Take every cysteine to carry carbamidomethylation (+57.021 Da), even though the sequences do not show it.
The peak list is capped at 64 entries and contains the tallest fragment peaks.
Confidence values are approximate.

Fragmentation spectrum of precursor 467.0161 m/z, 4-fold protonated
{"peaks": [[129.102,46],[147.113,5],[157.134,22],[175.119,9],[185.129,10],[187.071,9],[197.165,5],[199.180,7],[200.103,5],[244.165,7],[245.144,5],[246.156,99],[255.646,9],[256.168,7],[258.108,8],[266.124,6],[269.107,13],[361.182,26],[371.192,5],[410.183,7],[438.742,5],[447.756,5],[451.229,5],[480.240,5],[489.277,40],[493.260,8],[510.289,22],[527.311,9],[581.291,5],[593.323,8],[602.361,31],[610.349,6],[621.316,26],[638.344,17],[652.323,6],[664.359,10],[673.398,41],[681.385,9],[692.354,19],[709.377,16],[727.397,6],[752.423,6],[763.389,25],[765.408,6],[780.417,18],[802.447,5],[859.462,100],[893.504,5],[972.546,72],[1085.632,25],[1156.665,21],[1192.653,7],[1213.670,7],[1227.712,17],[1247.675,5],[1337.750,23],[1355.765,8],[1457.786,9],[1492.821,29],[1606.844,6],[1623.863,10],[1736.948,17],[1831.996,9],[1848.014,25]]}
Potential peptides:
#1 KLMHQAALLGEALKDAR, probability 99%
Calculated monoisotopic mass: 1864.0353 Da | Precursor mass error: +0.0 ppm | Intensity explained: 81% | Bonds covered: 16 of 16 | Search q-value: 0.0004 | Stretches of unproven order: none
Fragment assignments:
157.134 → internal AL-CO
175.119 → y1
185.129 → internal AL
187.071 → internal GE
200.103 → internal QA
245.144 → y4 2+
246.156 → y2
255.646 → b4 2+
258.108 → internal GEA
266.124 → internal HQ
269.107 → internal MH
361.182 → y3
371.192 → internal LGEA
438.742 → b8-NH3 2+
489.277 → y4
493.260 → b4-NH3
510.289 → b4
602.361 → y5
610.349 → a5
621.316 → b5-NH3
638.344 → b5
673.398 → y6
681.385 → a6
692.354 → b6-NH3
709.377 → b6
752.423 → a7
763.389 → b7-NH3
780.417 → b7
802.447 → y7
859.462 → y8
893.504 → b8
972.546 → y9
1085.632 → y10
1156.665 → y11
1192.653 → b11
1227.712 → y12
1337.750 → y13-H2O
1355.765 → y13
1492.821 → y14
1606.844 → y15-NH3
1623.863 → y15
1736.948 → y16

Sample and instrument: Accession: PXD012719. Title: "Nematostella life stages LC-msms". The sample was obtained from Nematostella vectensis. Protease for the digest: trypsin. The mass spectrometer was Q Exactive. Fragment m/z values are singly charged equivalents where a charge could be assigned, and as recorded otherwise.